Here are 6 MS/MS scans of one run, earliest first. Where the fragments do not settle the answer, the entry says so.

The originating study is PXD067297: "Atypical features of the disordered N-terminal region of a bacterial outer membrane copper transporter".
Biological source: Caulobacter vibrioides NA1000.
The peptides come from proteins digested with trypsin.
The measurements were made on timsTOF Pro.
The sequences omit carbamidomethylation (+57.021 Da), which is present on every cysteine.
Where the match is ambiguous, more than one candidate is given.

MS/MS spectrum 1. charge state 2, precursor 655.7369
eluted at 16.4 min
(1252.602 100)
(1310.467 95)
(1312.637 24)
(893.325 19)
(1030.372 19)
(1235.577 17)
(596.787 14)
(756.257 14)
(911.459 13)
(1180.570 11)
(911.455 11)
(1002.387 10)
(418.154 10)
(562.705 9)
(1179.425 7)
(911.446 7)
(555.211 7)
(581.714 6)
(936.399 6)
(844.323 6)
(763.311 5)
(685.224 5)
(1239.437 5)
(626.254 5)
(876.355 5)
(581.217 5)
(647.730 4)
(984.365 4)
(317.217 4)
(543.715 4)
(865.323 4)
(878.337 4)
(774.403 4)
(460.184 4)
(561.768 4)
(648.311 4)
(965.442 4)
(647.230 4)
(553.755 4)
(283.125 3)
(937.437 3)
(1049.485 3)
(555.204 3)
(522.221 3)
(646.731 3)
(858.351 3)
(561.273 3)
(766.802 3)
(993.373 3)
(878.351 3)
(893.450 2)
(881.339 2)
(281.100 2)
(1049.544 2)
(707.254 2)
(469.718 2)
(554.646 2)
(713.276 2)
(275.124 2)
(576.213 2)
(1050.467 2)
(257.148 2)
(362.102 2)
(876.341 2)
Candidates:
1. ADMDDHAHHMM 0.99
Modifications: none
Error: -3.5 ppm
Intensity explained: 44%
Backbone bonds with an ion: 10 of 10
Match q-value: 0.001
Protein: PiuB-related membrane protein (CCNA_03616, A0A0H3CDU1)
Organism: Caulobacter vibrioides
Precursor neutral mass: 1309.459 Da
Stretches of unproven order: none
Peak identities:
(1252.602 100) = n/a
(1310.467 95) = p+
(1312.637 24) = n/a
(893.325 19) = b8+
(1030.372 19) = b9+
(1235.577 17) = n/a
(596.787 14) = n/a
(756.257 14) = b7+
(911.459 13) = n/a
(1180.570 11) = n/a
(911.455 11) = n/a
(1002.387 10) = a9+
(418.154 10) = y3+
(562.705 9) = y9++
(1179.425 7) = n/a
(911.446 7) = n/a
(555.211 7) = y4+
(581.714 6) = b10++ M+1
(936.399 6) = n/a
(844.323 6) = n/a
(763.311 5) = y6+
(685.224 5) = b6+
(1239.437 5) = y10+
(626.254 5) = y5+
(876.355 5) = n/a
(581.217 5) = b10++
(647.730 4) = p-NH3++ M+1
(984.365 4) = n/a
(317.217 4) = n/a
(543.715 4) = n/a
(865.323 4) = a8+
(878.337 4) = y7+
(774.403 4) = n/a
(460.184 4) = n/a
(561.768 4) = n/a
(648.311 4) = n/a
(965.442 4) = n/a
(647.230 4) = p-NH3++
(553.755 4) = n/a
(283.125 3) = n/a
(937.437 3) = n/a
(1049.485 3) = n/a
(555.204 3) = n/a
(522.221 3) = n/a
(646.731 3) = p-H2O++
(858.351 3) = n/a
(561.273 3) = n/a
(766.802 3) = n/a
(993.373 3) = y8+
(878.351 3) = n/a
(893.450 2) = n/a
(881.339 2) = n/a
(281.100 2) = y2+
(1049.544 2) = n/a
(707.254 2) = n/a
(469.718 2) = n/a
(554.646 2) = n/a
(713.276 2) = n/a
(275.124 2) = n/a
(576.213 2) = n/a
(1050.467 2) = n/a
(257.148 2) = n/a
(362.102 2) = int. DMD
(876.341 2) = n/a

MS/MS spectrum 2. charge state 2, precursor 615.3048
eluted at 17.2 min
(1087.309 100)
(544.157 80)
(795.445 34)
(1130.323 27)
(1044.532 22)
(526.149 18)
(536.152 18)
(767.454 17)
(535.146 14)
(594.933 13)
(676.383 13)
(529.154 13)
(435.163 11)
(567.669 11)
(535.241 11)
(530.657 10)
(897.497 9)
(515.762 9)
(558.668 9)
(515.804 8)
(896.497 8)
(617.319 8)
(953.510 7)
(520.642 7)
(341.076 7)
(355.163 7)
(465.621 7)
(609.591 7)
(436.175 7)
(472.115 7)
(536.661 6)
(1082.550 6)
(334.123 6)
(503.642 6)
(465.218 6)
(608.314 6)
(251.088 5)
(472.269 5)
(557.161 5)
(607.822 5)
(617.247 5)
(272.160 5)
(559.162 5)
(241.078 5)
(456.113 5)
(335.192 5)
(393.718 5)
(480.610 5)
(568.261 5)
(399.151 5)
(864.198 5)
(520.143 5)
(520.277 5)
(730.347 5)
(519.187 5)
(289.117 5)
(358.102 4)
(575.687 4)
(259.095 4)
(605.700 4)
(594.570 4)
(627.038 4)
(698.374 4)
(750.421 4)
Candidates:
1. GQASRPVVTGEE 0.70
2. something unlisted 0.30
Precursor neutral mass: 1228.595 Da
Peak identities:
(1087.309 100) = n/a
(544.157 80) = n/a
(795.445 34) = b8+
(1130.323 27) = n/a
(1044.532 22) = y10+
(526.149 18) = n/a
(536.152 18) = n/a
(767.454 17) = a8+
(535.146 14) = n/a
(594.933 13) = n/a
(676.383 13) = n/a
(529.154 13) = n/a
(435.163 11) = n/a
(567.669 11) = n/a
(535.241 11) = n/a
(530.657 10) = n/a
(897.497 9) = b9+ M+1
(515.762 9) = n/a
(558.668 9) = n/a
(515.804 8) = n/a
(896.497 8) = b9+
(617.319 8) = n/a
(953.510 7) = b10+
(520.642 7) = n/a
(341.076 7) = n/a
(355.163 7) = n/a
(465.621 7) = n/a
(609.591 7) = n/a
(436.175 7) = n/a
(472.115 7) = n/a
(536.661 6) = n/a
(1082.550 6) = b11+
(334.123 6) = y3+
(503.642 6) = n/a
(465.218 6) = n/a
(608.314 6) = n/a
(251.088 5) = n/a
(472.269 5) = n/a
(557.161 5) = n/a
(607.822 5) = n/a
(617.247 5) = n/a
(272.160 5) = n/a
(559.162 5) = n/a
(241.078 5) = n/a
(456.113 5) = n/a
(335.192 5) = n/a
(393.718 5) = n/a
(480.610 5) = n/a
(568.261 5) = n/a
(399.151 5) = n/a
(864.198 5) = n/a
(520.143 5) = n/a
(520.277 5) = n/a
(730.347 5) = n/a
(519.187 5) = n/a
(289.117 5) = n/a
(358.102 4) = n/a
(575.687 4) = n/a
(259.095 4) = y2-H2O+
(605.700 4) = n/a
(594.570 4) = n/a
(627.038 4) = n/a
(698.374 4) = n/a
(750.421 4) = n/a

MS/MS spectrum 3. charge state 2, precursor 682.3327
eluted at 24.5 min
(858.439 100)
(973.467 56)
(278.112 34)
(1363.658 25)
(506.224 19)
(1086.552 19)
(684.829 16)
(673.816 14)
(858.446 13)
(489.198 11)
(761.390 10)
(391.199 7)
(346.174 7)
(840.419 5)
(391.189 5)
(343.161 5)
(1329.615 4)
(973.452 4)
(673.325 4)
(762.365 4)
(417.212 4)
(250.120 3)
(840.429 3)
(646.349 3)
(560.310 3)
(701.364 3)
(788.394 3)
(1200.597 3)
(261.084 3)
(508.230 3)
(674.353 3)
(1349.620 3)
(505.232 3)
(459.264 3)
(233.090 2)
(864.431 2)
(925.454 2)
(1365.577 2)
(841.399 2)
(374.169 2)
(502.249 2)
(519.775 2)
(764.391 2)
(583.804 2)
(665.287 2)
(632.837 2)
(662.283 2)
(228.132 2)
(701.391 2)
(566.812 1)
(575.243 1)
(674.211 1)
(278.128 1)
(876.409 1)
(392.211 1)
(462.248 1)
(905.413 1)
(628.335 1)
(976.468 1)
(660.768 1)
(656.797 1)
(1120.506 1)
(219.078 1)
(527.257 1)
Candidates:
1. YNIN[Deamidated]PSNTGNLR 0.99
Modifications: deamidation on N4
Error: -1.4 ppm
Intensity explained: 53%
Backbone bonds with an ion: 8 of 11
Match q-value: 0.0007
Protein: TonB-dependent receptor (CCNA_00210, A0A0H3C4Q2)
Organism: Caulobacter vibrioides
Precursor neutral mass: 1362.651 Da
Stretches of unproven order: G9-R12
Peak identities:
(858.439 100) = n/a
(973.467 56) = y9+
(278.112 34) = b2+
(1363.658 25) = p+
(506.224 19) = b4+
(1086.552 19) = y10+
(684.829 16) = n/a
(673.816 14) = p-NH3++
(858.446 13) = y8+
(489.198 11) = b4-NH3+
(761.390 10) = y7+
(391.199 7) = b3+
(346.174 7) = n/a
(840.419 5) = n/a
(391.189 5) = n/a
(343.161 5) = int. NIN[Deamidated]
(1329.615 4) = n/a
(973.452 4) = n/a
(673.325 4) = p-H2O++
(762.365 4) = n/a
(417.212 4) = n/a
(250.120 3) = a2+
(840.429 3) = y8-H2O+
(646.349 3) = n/a
(560.310 3) = y5+
(701.364 3) = n/a
(788.394 3) = n/a
(1200.597 3) = y11+
(261.084 3) = b2-NH3+
(508.230 3) = n/a
(674.353 3) = y6+
(1349.620 3) = n/a
(505.232 3) = n/a
(459.264 3) = y4+
(233.090 2) = n/a
(864.431 2) = n/a
(925.454 2) = n/a
(1365.577 2) = n/a
(841.399 2) = n/a
(374.169 2) = b3-NH3+
(502.249 2) = n/a
(519.775 2) = n/a
(764.391 2) = n/a
(583.804 2) = n/a
(665.287 2) = n/a
(632.837 2) = n/a
(662.283 2) = n/a
(228.132 2) = int. NI
(701.391 2) = n/a
(566.812 1) = n/a
(575.243 1) = n/a
(674.211 1) = n/a
(278.128 1) = n/a
(876.409 1) = n/a
(392.211 1) = n/a
(462.248 1) = n/a
(905.413 1) = b8+
(628.335 1) = n/a
(976.468 1) = n/a
(660.768 1) = n/a
(656.797 1) = n/a
(1120.506 1) = n/a
(219.078 1) = n/a
(527.257 1) = n/a

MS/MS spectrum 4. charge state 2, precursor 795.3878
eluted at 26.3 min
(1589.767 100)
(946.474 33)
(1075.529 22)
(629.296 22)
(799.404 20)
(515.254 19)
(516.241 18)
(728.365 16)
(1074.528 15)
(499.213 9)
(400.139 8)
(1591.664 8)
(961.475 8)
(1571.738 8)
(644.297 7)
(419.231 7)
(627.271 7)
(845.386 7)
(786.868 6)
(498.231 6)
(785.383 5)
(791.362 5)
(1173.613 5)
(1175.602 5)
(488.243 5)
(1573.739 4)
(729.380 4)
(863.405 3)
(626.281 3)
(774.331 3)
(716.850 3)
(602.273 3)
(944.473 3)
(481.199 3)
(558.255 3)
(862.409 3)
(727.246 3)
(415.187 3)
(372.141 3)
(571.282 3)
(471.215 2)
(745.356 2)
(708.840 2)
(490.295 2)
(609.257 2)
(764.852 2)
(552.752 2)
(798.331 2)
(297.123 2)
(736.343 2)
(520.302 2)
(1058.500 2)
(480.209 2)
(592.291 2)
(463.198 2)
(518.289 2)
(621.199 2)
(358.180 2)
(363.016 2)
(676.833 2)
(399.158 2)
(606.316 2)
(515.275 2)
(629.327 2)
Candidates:
1. TGGSNVQFAVNPADGR 0.90
Modifications: none
Error: +1.0 ppm
Intensity explained: 76%
Backbone bonds with an ion: 7 of 15
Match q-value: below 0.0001
Protein: Carbamoyl phosphate synthase large chain (carB, Q9A4D6)
Organism: Caulobacter vibrioides
Precursor neutral mass: 1588.761 Da
Stretches of unproven order: T1-N5, P12-R16
Peak identities:
(1589.767 100) = p+
(946.474 33) = y9+
(1075.529 22) = b11+
(629.296 22) = y6+
(799.404 20) = y8+
(515.254 19) = y5+
(516.241 18) = b6+
(728.365 16) = y7+
(1074.528 15) = y10+
(499.213 9) = b6-NH3+
(400.139 8) = b5-NH3+
(1591.664 8) = n/a
(961.475 8) = b10+
(1571.738 8) = n/a
(644.297 7) = b7+
(419.231 7) = n/a
(627.271 7) = b7-NH3+
(845.386 7) = b9-NH3+
(786.868 6) = p-NH3++
(498.231 6) = b6-H2O+
(785.383 5) = n/a
(791.362 5) = b8+
(1173.613 5) = y11+
(1175.602 5) = n/a
(488.243 5) = a6+
(1573.739 4) = n/a
(729.380 4) = n/a
(863.405 3) = n/a
(626.281 3) = b7-H2O+
(774.331 3) = b8-NH3+
(716.850 3) = n/a
(602.273 3) = n/a
(944.473 3) = n/a
(481.199 3) = n/a
(558.255 3) = n/a
(862.409 3) = b9+
(727.246 3) = n/a
(415.187 3) = n/a
(372.141 3) = n/a
(571.282 3) = n/a
(471.215 2) = n/a
(745.356 2) = n/a
(708.840 2) = n/a
(490.295 2) = n/a
(609.257 2) = n/a
(764.852 2) = n/a
(552.752 2) = n/a
(798.331 2) = n/a
(297.123 2) = n/a
(736.343 2) = y15-NH3++
(520.302 2) = n/a
(1058.500 2) = b11-NH3+
(480.209 2) = n/a
(592.291 2) = n/a
(463.198 2) = n/a
(518.289 2) = n/a
(621.199 2) = n/a
(358.180 2) = n/a
(363.016 2) = n/a
(676.833 2) = n/a
(399.158 2) = b5-H2O+
(606.316 2) = n/a
(515.275 2) = n/a
(629.327 2) = n/a

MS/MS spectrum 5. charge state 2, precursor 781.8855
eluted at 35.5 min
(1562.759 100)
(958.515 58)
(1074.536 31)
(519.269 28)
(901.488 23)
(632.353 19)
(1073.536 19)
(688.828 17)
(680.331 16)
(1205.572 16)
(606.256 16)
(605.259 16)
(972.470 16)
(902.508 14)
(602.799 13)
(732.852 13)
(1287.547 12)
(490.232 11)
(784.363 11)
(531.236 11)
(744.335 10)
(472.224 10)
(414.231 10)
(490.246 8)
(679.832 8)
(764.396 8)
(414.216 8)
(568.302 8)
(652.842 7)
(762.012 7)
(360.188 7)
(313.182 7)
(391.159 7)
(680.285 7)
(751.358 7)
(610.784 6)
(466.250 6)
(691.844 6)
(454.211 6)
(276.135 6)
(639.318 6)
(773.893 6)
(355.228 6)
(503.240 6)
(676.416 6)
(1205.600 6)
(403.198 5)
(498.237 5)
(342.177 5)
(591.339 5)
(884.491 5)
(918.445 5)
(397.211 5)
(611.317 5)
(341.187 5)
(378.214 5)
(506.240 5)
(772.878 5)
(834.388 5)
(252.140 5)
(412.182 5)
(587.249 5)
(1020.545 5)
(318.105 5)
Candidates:
1. VSTAMDGPTALAMAAR 0.90
Modifications: none
Error: -1.8 ppm
Intensity explained: 45%
Backbone bonds with an ion: 7 of 15
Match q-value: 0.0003
Protein: Response regulator PleD (pleD, B8GZM2)
Organism: Caulobacter vibrioides
Precursor neutral mass: 1561.756 Da
Stretches of unproven order: V1-S2, T3-A4, P8-A10, A12-R16
Peak identities:
(1562.759 100) = p+
(958.515 58) = y10+
(1074.536 31) = n/a
(519.269 28) = y5+
(901.488 23) = y9+
(632.353 19) = y6+
(1073.536 19) = y11+
(688.828 17) = y14++
(680.331 16) = n/a
(1205.572 16) = n/a
(606.256 16) = n/a
(605.259 16) = b6+
(972.470 16) = n/a
(902.508 14) = n/a
(602.799 13) = y12++
(732.852 13) = n/a
(1287.547 12) = n/a
(490.232 11) = b5+
(784.363 11) = n/a
(531.236 11) = n/a
(744.335 10) = n/a
(472.224 10) = b5-H2O+
(414.231 10) = n/a
(490.246 8) = n/a
(679.832 8) = y14-H2O++
(764.396 8) = n/a
(414.216 8) = n/a
(568.302 8) = n/a
(652.842 7) = n/a
(762.012 7) = n/a
(360.188 7) = n/a
(313.182 7) = n/a
(391.159 7) = n/a
(680.285 7) = n/a
(751.358 7) = n/a
(610.784 6) = n/a
(466.250 6) = n/a
(691.844 6) = n/a
(454.211 6) = n/a
(276.135 6) = n/a
(639.318 6) = n/a
(773.893 6) = n/a
(355.228 6) = n/a
(503.240 6) = n/a
(676.416 6) = n/a
(1205.600 6) = n/a
(403.198 5) = n/a
(498.237 5) = n/a
(342.177 5) = n/a
(591.339 5) = n/a
(884.491 5) = n/a
(918.445 5) = n/a
(397.211 5) = n/a
(611.317 5) = n/a
(341.187 5) = n/a
(378.214 5) = n/a
(506.240 5) = n/a
(772.878 5) = p-H2O++
(834.388 5) = n/a
(252.140 5) = n/a
(412.182 5) = n/a
(587.249 5) = b6-H2O+
(1020.545 5) = n/a
(318.105 5) = n/a

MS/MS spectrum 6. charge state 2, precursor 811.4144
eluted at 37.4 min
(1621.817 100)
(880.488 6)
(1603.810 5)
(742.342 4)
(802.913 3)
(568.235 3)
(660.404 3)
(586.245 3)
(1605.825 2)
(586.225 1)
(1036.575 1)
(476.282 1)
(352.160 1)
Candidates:
1. PGTGGTDGVGYLASTLR 0.90
Modifications: none
Error: +2.2 ppm
Intensity explained: 91%
Backbone bonds with an ion: 4 of 16
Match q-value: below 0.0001
Protein: Tryptophan 2,3-dioxygenase (kynA, Q9A4E8)
Organism: Caulobacter vibrioides
Precursor neutral mass: 1620.814 Da
Stretches of unproven order: P1-D7, G8-V9, G10-Y11, L12-A13, S14-R17
Peak identities:
(1621.817 100) = p+
(880.488 6) = y8+
(1603.810 5) = n/a
(742.342 4) = b9+
(802.913 3) = n/a
(568.235 3) = b7-H2O+
(660.404 3) = y6+
(586.245 3) = b7+
(1605.825 2) = n/a
(586.225 1) = n/a
(1036.575 1) = y10+
(476.282 1) = y4+
(352.160 1) = b5-H2O+